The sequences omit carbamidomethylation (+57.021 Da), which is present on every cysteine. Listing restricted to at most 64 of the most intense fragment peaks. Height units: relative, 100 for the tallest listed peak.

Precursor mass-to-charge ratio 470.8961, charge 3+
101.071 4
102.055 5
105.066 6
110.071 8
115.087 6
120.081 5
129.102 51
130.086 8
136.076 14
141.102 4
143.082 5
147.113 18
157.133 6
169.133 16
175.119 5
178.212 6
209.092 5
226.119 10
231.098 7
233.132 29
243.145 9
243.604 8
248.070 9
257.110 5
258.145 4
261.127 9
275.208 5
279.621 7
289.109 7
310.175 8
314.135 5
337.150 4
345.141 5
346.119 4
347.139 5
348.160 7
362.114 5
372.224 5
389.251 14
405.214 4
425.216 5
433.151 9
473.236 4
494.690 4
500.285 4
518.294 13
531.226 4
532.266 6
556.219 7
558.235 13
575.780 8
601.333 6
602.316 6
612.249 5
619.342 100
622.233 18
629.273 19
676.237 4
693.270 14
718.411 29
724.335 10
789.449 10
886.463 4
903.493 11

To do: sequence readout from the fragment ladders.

From precursor m/z 470.8961 and charge 3+, the neutral mass comes to 1409.666 Da.

Start at 19.018 (water plus a proton) and follow the y series from the C-terminus:
y1 147.113: +128.095 = K
y2 275.208: +128.095 = K
y3 389.251: +114.043 = N
y4 518.294: +129.043 = E
y5 619.342: +101.048 = T
y6 718.411: +99.069 = V
y7 789.449: +71.038 = A
y8 903.493: +114.044 = N
What is left from the last y ion to MH+: 507.18 = a stretch of undetermined residues

Reading the b ions from the N-terminus, with a proton (1.007) as the start:
b2 261.127: +260.120 = a mass that would fit L/I + M(+15.99), or P + Y
b3 348.160: +87.033 = S
b5 622.233: +274.073 = a mass that would fit C(+57.02) + N
b6 693.270: +71.037 = A

Joining the ladders at b 348.160 and y 903.493: 160.03 = C(+57.02)

That gives (260.120 Da)SCNAVTENKK; these steps do not settle the rest.

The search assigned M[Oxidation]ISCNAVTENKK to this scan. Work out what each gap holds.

Gap 260.120 -> M[Oxidation]I (260.119)
Whole peptide: calculated 1409.664 Da, measured 1409.666.

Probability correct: 0.99
Peak annotations: 147.113 = y1; 275.208 = y2; 389.251 = y3; 518.294 = y4; 619.342 = y5; 310.175 = y5^2; 718.411 = y6; 789.449 = y7; 903.493 = y8; 532.266 = y9^2; 575.780 = y10^2; 261.127 = b2; 348.160 = b3; 622.233 = b5; 693.270 = b6; 129.102 = y1-H2O; 130.086 = y1-NH3; 372.224 = y3-NH3; 500.285 = y4-H2O; 601.333 = y5-H2O; 602.316 = y5-NH3; 886.463 = y8-NH3; 558.235 = b5-CH4SO; 629.273 = b6-CH4SO; 676.237 = b6-NH3; 233.132 = a2; 231.098 = internal TE; 243.145 = internal NK; 248.070 = internal SC; 345.141 = internal TEN; 346.119 = internal CNA; 362.114 = internal SCN; 433.151 = internal SCNA; 473.236 = internal TENK; 102.055 = immonium E